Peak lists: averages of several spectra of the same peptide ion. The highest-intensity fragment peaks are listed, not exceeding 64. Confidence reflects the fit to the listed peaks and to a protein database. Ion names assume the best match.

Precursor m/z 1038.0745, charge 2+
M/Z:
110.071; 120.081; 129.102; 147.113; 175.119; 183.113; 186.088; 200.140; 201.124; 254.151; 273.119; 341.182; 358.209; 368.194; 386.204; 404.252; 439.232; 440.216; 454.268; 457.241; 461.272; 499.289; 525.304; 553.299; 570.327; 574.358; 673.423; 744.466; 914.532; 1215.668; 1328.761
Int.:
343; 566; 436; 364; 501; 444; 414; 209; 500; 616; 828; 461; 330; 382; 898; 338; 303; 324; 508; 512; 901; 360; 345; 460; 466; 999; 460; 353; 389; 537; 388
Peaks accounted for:
| m/z | ion |
|---|---|
| 147.11 | y1 +K |
| 404.25 | y4 +GSL |
| 461.27 | y5 +G |
| 574.36 | y6 +L |
| 673.42 | y7 +V |
| 744.47 | y8 +A |
| 201.12 | b2 +LS |
| 386.20 | b4 +AN |
| 499.29 | b5 +L |
| 570.33 | b6 +A |
| 129.10 | y1-18 |
| 914.53 | y10-64 |
| 1215.67 | y13-64 |
| 1328.76 | y14-64 |
| 183.11 | b2-18 |
| 254.15 | b3-18 |
| 368.19 | b4-18 |
| 553.30 | b6-17 |
| 358.21 | a4 |
| 186.09 | internal AN |
| 273.12 | internal SAN |
Peptide call: LSANLALLSDVSM[Oxidation]AVLGGSLK
P(correct): 99%
Matched intensity: 73%
Protein: Acyl-coenzyme A dehydrogenase (fadE, Q47146)
Location: 582-602
Taxon: Escherichia coli
Residues the ladder does not order: L1-S2, A3-N4, L7-M13, G18-L20

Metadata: This one is from Escherichia coli. Precursors were fragmented using HCD.